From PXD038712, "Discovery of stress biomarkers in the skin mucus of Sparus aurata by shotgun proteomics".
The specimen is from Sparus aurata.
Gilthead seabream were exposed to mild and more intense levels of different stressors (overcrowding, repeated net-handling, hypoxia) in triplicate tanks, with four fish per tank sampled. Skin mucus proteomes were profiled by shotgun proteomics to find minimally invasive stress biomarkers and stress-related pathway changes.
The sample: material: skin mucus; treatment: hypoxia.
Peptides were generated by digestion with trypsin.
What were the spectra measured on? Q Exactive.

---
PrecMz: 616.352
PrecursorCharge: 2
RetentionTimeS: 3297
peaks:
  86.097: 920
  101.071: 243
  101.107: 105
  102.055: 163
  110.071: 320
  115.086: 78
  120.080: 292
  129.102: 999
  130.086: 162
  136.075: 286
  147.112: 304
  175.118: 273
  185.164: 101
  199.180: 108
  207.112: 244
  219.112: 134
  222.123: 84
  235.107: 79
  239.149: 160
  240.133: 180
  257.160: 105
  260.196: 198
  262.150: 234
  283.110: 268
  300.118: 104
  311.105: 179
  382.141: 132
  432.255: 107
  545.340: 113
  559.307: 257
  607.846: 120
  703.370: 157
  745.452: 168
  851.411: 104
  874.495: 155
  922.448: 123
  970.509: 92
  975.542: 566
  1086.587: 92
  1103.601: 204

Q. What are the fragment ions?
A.
ion	m/z
y1	175.118
y4	432.255
y5	545.340
y7	745.452
y8	874.495
y9	975.542
y10	1103.601
b2	257.160
b2-H2O	239.149
b2-NH3	240.133
a1	101.107
imm L/I	86.097
imm Q	101.071
imm E	102.055

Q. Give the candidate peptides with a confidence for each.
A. KQTESLLSGLR
Match probability: 99%
Probable second peptide in the scan: M(+15.99)YAYEPSDIK, charge 2, m/z 616.78; its peaks: y1 147.112, y2 260.196, b2 311.105, b3 382.141, y5 559.307, y7 851.411, y8 922.448